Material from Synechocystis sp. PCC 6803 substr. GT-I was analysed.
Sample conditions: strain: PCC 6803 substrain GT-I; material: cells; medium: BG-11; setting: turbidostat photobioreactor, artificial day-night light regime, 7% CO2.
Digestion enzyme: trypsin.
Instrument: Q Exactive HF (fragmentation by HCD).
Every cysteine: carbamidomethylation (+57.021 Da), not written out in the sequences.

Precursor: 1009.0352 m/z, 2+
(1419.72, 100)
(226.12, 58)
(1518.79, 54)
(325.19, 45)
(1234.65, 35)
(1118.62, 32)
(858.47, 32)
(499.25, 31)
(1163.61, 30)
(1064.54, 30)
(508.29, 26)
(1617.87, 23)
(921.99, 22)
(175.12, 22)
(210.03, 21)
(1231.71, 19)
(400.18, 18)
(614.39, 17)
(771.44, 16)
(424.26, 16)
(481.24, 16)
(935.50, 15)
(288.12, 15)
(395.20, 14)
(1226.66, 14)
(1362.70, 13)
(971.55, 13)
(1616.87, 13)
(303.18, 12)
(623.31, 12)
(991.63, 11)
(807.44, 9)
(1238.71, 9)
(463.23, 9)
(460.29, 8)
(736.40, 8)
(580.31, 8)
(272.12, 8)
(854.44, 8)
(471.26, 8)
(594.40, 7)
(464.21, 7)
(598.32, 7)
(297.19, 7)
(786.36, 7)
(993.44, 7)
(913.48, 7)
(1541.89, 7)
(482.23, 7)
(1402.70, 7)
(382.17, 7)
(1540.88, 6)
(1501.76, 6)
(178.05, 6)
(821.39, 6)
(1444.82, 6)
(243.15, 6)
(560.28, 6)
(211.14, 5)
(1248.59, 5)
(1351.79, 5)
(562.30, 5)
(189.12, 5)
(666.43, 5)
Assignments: 175.12 -> y_1 +R, 460.29 -> y_4 +SVV, 771.44 -> y_7 +PVD, 858.47 -> y_8 +S, 971.55 -> y_9 +I, 1118.62 -> y_10 +F, 1231.71 -> y_11 +I, 1444.82 -> y_13 +GK[+27.9949], 1616.87 -> y_15 +GD, 288.12 -> b_3 +TGE, 786.36 -> b_8, 1617.87 -> y_15 iso1
Potential peptides: {"TGEIGDGK[+27.9949]IFISPVDSVVR": 0.90}
Mods: formylation on K8
Formula: C89H145N23O30
Theoretical neutral mass: 2016.0528 Da
Error: +1.5 ppm
Explained intensity: 20%
Bond coverage: 10 of 18
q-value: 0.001
Stretches of unproven order: T1-E3, G5-D6, G7-K8, P13-D15, S16-V18